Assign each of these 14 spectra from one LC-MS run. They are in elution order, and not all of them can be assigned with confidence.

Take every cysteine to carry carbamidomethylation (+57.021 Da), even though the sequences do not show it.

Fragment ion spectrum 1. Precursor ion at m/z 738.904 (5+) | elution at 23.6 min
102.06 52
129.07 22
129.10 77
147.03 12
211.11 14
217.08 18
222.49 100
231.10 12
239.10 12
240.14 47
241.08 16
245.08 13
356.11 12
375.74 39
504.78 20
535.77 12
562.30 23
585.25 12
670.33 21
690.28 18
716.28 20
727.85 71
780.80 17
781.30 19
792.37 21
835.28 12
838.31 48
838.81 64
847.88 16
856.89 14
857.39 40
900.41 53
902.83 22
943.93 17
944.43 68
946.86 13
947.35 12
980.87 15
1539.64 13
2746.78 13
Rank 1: KEPDDSRDEDEDEDESSEEDSEDEEPPPKRR
Chance of being right: 90%
Protein: Heterochromatin protein 1-binding protein 3 (HP1BP3, Q5SSJ5); Location: 426-456
Fragment ions:
  102.06 immonium E
  217.08 int(ES)
  240.14 b2-18
  245.08 int(DE)
  375.74 y6(2+)
  504.78 y8(2+)
  562.30 y9(2+)
  585.25 b5
  670.33 y11(2+)
  716.28 b12(2+)
  727.85 y12(2+)
  780.80 b13(2+)
  781.30 b13(2+)+i
  792.37 y13(2+)
  838.31 b14(2+)
  838.81 b14(2+)+i
  847.88 y14-18(2+)
  856.89 y14(2+)
  900.41 y15(2+)
  902.83 b15(2+)
  943.93 y16(2+)
  980.87 b17-18(2+)

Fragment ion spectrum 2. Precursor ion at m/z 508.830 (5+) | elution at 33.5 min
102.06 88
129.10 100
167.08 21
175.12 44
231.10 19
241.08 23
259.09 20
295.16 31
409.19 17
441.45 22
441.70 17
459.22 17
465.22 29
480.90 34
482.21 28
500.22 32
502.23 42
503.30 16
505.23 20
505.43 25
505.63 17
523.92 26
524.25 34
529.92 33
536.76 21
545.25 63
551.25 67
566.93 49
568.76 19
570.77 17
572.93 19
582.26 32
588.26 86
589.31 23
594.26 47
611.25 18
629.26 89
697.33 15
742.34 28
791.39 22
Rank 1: EMKEELEEEEKM(ox)REDGGGKDR
Chance of being right: 90%
Protein: Rhomboid-related protein 2 (RHBDL2, Q9NX52); Location: 19-39
Fragment ions:
  102.06 a1
  175.12 y1
  231.10 int(EE-28)
  241.08 int(EE-18)
  259.09 int(EE)
  295.16 y6(2+)
  465.22 y12(3+)
  500.22 b4-18
  505.23 p-18(5+)
  505.43 p-17(5+)
  505.63 p-17(5+)+i
  536.76 y10-64(2+)
  551.25 y14(3+)
  568.76 y10(2+)
  589.31 y6
  594.26 y15(3+)
  629.26 b5-18
  697.33 y12(2+)
  742.34 b6-18

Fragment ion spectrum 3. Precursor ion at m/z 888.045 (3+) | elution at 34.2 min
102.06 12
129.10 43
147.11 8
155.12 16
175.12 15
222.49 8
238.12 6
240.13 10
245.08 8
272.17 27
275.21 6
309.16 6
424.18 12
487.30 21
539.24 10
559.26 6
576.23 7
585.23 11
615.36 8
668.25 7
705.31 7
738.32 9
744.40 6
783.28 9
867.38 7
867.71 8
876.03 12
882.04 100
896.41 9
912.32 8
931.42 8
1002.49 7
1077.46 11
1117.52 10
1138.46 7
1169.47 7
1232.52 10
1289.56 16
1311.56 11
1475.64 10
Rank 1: (ac)-RGADEDDEKEWGDDEEEQPSKR
Chance of being right: 90%
Protein: Spliceosome associated factor 3, U4/U6 recycling protein (SART3, Q15020); Location: 623-644
Fragment ions:
  102.06 immonium E
  175.12 y1
  245.08 int(DE)
  487.30 y4
  559.26 y9(2+)
  585.23 b10-18(2+)
  615.36 y5
  668.25 b6-18
  738.32 y12(2+)
  744.40 y6
  783.28 b7-18
  882.04 p-18(3+)
  931.42 y15(2+)
  1002.49 y8
  1117.52 y9
  1169.47 b10-18
  1289.56 y11
  1475.64 y12

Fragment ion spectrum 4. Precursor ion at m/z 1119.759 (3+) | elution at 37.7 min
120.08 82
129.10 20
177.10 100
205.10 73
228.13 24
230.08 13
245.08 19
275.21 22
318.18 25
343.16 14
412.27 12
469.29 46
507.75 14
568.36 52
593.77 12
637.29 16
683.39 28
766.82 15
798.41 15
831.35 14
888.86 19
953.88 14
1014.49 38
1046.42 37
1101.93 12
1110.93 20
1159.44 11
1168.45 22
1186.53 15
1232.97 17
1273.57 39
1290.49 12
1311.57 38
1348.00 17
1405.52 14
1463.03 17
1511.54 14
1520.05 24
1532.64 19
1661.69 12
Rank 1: GFINDDDDEDEGEEDEGSDSGDSEDDVGHKK picked at isotope +1
Chance of being right: 90%
Protein: Transcription elongation factor SPT6 (SUPT6H, Q7KZ85); Location: 56-86
Fragment ions:
  120.08 immonium F
  129.10 y1-18
  177.10 a2
  205.10 b2
  228.13 int(IN)
  230.08 int(ND)
  245.08 int(DE)
  275.21 y2
  318.18 b3
  343.16 int(IND)
  412.27 y3
  469.29 y4
  507.75 y9(2+)
  568.36 y5
  593.77 y11(2+)
  637.29 y12(2+)
  683.39 y6
  766.82 y15(2+)
  798.41 y7
  831.35 y16(2+)
  888.86 y17(2+)
  1014.49 y9
  1046.42 y20(2+)
  1101.93 y21-18(2+)
  1110.93 y21(2+)
  1159.44 y22-18(2+)
  1168.45 y22(2+)
  1186.53 y11
  1232.97 y23(2+)
  1273.57 y12
  1290.49 y24(2+)
  1348.00 y25(2+)
  1405.52 y26(2+)
  1463.03 y27(2+)
  1511.54 y28-17(2+)
  1520.05 y28(2+)
  1532.64 y15
  1661.69 y16

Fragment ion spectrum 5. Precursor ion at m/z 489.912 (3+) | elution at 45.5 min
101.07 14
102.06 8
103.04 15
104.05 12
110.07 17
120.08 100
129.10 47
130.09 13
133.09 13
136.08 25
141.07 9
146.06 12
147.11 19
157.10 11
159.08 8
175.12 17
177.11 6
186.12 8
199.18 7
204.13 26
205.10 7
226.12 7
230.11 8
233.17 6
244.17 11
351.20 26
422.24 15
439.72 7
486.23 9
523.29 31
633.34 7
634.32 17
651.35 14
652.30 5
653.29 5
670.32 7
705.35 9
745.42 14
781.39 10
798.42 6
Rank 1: ADKNGPSFQTAFGK
Chance of being right: 99%
Protein: Intermembrane lipid transfer protein VPS13C (VPS13C, Q709C8); Location: 998-1011
Fragment ions:
  101.07 immonium Q
  120.08 immonium F
  129.10 y1-18
  130.09 y1-17
  147.11 y1
  159.08 a2
  186.12 y2-18
  204.13 y2
  230.11 int(QT)
  351.20 y3
  422.24 y4
  486.23 b5
  523.29 y5
  633.34 y6-18
  634.32 y6-17
  651.35 y6
  652.30 b7-18
  653.29 b7-17
  670.32 b7
  781.39 y7-17
  798.42 y7

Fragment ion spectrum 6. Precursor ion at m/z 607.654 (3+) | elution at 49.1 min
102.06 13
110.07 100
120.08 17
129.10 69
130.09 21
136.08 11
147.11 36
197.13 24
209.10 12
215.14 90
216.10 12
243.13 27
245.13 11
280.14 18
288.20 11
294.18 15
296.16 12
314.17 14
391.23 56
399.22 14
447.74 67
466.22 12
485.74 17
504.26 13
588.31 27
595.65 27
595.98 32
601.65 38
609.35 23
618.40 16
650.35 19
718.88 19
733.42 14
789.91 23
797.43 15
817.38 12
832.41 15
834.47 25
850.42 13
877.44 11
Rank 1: ELAAHWAAHTDVKPFK
Chance of being right: 99%
Protein: Flt3-interacting zinc finger protein 1 (FIZ1, Q96SL8); Location: 214-229
Fragment ions:
  102.06 a1
  110.07 immonium H
  120.08 immonium F
  129.10 y1-18
  130.09 y1-17
  147.11 y1
  209.10 int(AH)
  215.14 a2
  243.13 b2
  245.13 int(PF)
  280.14 int(AAH)
  294.18 y2
  296.16 b3-18
  314.17 b3
  391.23 y3
  466.22 int(AAHW)
  504.26 b5-18
  601.65 p-18(3+)
  618.40 y5
  650.35 y11(2+)
  718.88 y12(2+)
  733.42 y6
  789.91 y14(2+)
  832.41 b8-18
  834.47 y7
  850.42 b8

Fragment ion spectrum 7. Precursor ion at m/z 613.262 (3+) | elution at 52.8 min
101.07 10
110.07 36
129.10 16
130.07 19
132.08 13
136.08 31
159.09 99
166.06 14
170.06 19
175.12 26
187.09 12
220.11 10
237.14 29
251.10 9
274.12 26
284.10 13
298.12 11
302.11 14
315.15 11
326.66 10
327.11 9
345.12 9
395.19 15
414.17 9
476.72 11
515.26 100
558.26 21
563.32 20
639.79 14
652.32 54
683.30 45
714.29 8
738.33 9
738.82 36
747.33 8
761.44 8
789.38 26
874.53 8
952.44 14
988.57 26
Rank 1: (carb)-DWQSYYYHHPQDR
Chance of being right: 99%
Protein: Heterogeneous nuclear ribonucleoprotein U-like protein 2 (HNRNPUL2, Q1KMD3); Location: 721-733
Fragment ions:
  101.07 immonium Q
  110.07 immonium H
  136.08 immonium Y
  159.09 immonium W
  175.12 y1
  251.10 int(SY)
  315.15 int(WQ)
  326.66 y5(2+)
  327.11 b2-18
  345.12 b2
  395.19 y6(2+)
  414.17 int(SYY)
  476.72 y7(2+)
  515.26 y4
  558.26 y8(2+)
  639.79 y9(2+)
  652.32 y5
  683.30 y10(2+)
  738.33 y11-18(2+)
  738.82 y11-17(2+)
  747.33 y11(2+)
  789.38 y6
  952.44 y7

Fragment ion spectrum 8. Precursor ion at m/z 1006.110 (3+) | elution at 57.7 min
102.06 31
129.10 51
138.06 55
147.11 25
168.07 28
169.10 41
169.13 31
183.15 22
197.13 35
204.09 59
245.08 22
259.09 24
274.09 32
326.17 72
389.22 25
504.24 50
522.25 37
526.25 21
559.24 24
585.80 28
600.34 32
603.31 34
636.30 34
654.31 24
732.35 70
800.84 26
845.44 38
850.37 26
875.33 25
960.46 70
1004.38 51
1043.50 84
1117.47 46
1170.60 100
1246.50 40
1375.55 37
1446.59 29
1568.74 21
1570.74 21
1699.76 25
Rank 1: EREESEDELEEAN(deam)GNNPIDIEVDQNK
Chance of being right: 55%
Competing matches: EREESEDELEEANGNN(deam)PIDIEVDQNK, probability 25%; EREESEDELEEANGN(deam)NPIDIEVDQNK, probability 15%
The peaks do not settle the modification site.
Protein: REST corepressor 1 (RCOR1, Q9UKL0); Location: 256-281
Fragment ions for the leading candidate:
  102.06 a1
  129.10 y1-18
  147.11 y1
  245.08 int(ED)
  259.09 int(EE)
  326.17 int(PID)
  389.22 y3
  504.24 y4
  559.24 b9(2+)
  585.80 y10(2+)
  603.31 y5
  732.35 y6
  845.44 y7
  875.33 b7
  960.46 y8
  1004.38 b8
  1117.47 b9
  1170.60 y10
  1246.50 b10
  1375.55 b11
  1446.59 b12
  1570.74 y14

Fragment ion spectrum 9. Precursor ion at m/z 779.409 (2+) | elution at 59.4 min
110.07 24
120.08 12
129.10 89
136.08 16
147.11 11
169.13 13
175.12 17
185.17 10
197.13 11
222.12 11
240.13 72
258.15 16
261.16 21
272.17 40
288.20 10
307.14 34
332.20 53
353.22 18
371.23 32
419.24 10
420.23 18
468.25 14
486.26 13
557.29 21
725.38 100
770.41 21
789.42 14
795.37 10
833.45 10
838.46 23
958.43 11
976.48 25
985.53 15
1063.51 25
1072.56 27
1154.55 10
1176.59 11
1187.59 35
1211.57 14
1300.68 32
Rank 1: EKLDSFLPAHLCK
Chance of being right: 99%
Fragment ions:
  110.07 immonium H
  120.08 immonium F
  129.10 y1-18
  147.11 y1
  240.13 b2-18
  258.15 b2
  261.16 int(FL)
  307.14 y2
  353.22 b3-18
  371.23 b3
  419.24 int(LPAH)
  420.23 y3
  468.25 b4-18
  486.26 b4
  557.29 y4
  725.38 y6
  770.41 p-18(2+)
  833.45 b7
  838.46 y7
  985.53 y8
  1072.56 y9
  1187.59 y10
  1300.68 y11

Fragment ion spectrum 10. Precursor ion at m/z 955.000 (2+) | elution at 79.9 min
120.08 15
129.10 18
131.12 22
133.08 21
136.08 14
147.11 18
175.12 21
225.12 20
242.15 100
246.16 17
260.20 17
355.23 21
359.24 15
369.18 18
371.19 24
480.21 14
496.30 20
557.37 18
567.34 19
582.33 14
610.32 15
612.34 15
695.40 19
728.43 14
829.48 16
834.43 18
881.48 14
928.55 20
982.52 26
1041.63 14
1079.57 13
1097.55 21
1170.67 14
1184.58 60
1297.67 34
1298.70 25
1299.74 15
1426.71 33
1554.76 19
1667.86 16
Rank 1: LQLQELSDTWQAHLAR
Chance of being right: 99%
Protein: EVI5-like protein (EVI5L, Q96CN4); Location: 527-542
Fragment ions:
  175.12 y1
  225.12 b2-17
  242.15 b2
  246.16 y2
  355.23 b3
  359.24 y3
  371.19 int(LQE)
  496.30 y4
  567.34 y5
  612.34 b5
  695.40 y6
  834.43 y14(2+)
  881.48 y7
  982.52 y8
  1097.55 y9
  1184.58 y10
  1297.67 y11
  1426.71 y12
  1554.76 y13
  1667.86 y14

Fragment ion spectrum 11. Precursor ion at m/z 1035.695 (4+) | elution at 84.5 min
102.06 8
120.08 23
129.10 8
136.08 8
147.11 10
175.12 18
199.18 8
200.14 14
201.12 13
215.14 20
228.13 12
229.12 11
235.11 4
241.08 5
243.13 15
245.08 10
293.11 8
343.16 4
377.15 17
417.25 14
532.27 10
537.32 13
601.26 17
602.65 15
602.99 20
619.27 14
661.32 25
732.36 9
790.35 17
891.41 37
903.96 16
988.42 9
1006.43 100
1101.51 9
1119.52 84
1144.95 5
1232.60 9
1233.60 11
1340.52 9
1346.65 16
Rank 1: EIFNDLSSSSEDEDETQHQDEEDINIIDTEEDLER picked at isotope +1
Chance of being right: 90%
Protein: Transcription initiation factor TFIID subunit 7 (TAF7, Q15545); Location: 221-255
Fragment ions:
  102.06 a1
  120.08 immonium F
  175.12 y1
  200.14 int(IN-28)
  201.12 int(LS)
  215.14 a2
  228.13 int(IN)
  229.12 int(DL)
  243.13 b2
  245.08 int(ED)
  343.16 int(NDL)
  377.15 int(FND)
  417.25 y3
  532.27 y4
  601.26 b5-18
  619.27 b5
  661.32 y5
  732.36 b6
  790.35 y6
  891.41 y7
  988.42 y8-18
  1006.43 y8
  1101.51 y9-18
  1119.52 y9
  1144.95 b20-18(2+)
  1232.60 y10
  1233.60 y10+i
  1340.52 b23(2+)
  1346.65 y11

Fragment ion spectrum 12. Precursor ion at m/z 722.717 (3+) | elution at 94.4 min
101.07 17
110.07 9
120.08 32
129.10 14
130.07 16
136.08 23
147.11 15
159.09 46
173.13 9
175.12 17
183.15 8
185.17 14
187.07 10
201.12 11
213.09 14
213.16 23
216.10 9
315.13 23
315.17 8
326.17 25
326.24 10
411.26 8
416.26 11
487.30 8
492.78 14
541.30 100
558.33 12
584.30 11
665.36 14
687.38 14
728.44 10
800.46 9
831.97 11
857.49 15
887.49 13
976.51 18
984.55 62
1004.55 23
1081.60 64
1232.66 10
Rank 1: GEQLGVVTNWPPSLEAALQR picked at isotope +1
Chance of being right: 90%
Protein: Disco-interacting protein 2 homolog C (DIP2C, Q9Y2E4); Location: 307-326
Fragment ions:
  101.07 immonium Q
  159.09 immonium W
  173.13 int(VT-28)
  175.12 y1
  187.07 b2
  201.12 int(VT)
  216.10 int(TN)
  315.13 b3
  315.17 int(VTN)
  416.26 y3
  487.30 y4
  492.78 y9(2+)
  541.30 y10(2+)
  558.33 y5
  584.30 b6
  665.36 b7-18
  687.38 y6
  800.46 y7
  887.49 y8
  984.55 y9
  1081.60 y10
Another precursor seems to contribute: LPDIFEAQIAGLR (2+), giving b3 326.17, y7 728.44, y8 857.49, y9 1004.55, y11 1232.66

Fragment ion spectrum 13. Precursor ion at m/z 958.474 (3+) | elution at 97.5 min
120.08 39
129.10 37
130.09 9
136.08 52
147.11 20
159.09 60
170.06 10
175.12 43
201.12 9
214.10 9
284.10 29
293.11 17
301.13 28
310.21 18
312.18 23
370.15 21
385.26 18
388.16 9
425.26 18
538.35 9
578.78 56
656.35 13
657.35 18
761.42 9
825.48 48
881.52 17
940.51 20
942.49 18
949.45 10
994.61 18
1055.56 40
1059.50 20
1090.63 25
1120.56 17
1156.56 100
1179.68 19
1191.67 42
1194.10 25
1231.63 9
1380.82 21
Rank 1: WNSVFDQLTQVVKGDPPQLSNSEER
Chance of being right: 90%
Protein: Dual specificity mitogen-activated protein kinase kinase 4 (MAP2K4, P45985); Location: 310-334
Fragment ions:
  120.08 immonium F
  159.09 immonium W
  175.12 y1
  201.12 int(LS)
  284.10 b2-17
  301.13 b2
  370.15 b3-18
  388.16 b3
  578.78 y10(2+)
  942.49 y17(2+)
  1059.50 y9
  1156.56 y10
  1194.10 y21(2+)

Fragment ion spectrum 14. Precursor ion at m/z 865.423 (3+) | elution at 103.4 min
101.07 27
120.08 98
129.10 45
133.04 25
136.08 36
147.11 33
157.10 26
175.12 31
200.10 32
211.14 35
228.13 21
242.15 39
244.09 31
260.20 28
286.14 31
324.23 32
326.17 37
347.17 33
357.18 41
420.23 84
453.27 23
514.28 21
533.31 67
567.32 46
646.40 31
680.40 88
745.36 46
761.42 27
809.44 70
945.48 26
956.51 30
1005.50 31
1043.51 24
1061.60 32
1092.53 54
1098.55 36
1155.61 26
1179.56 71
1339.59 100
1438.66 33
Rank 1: IQDPLIEFAQVCSSDEDILCLK picked at isotope +1
Chance of being right: 90%
Protein: Transcription elongation factor SPT6 (SUPT6H, Q7KZ85); Location: 920-941
Fragment ions:
  101.07 immonium Q
  120.08 immonium F
  129.10 y1-18
  133.04 immonium C(cam)
  147.11 y1
  200.10 int(AQ)
  211.14 int(PL)
  228.13 int(QV)
  242.15 b2
  244.09 int(QD)
  260.20 y2
  324.23 int(PLI)
  326.17 int(DPL)
  347.17 int(FAQ)
  357.18 b3
  420.23 y3
  453.27 int(PLIE)
  533.31 y4
  567.32 b5
  646.40 y5
  680.40 b6
  761.42 y6
  809.44 b7
  956.51 b8
  1005.50 y8
  1092.53 y9
  1155.61 b10
  1179.56 y10
  1339.59 y11
  1438.66 y12

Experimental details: Sampled organism(s): Homo sapiens. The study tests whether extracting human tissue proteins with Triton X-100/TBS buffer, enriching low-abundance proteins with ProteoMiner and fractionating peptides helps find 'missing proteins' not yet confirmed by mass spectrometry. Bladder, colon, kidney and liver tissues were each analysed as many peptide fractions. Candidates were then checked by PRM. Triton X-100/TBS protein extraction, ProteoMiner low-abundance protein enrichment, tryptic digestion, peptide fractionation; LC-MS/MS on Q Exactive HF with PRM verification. Sample details: material: bladder tissue; method: LC-MS/MS, Q Exactive HF. Digestion: trypsin. Fragmentation by HCD.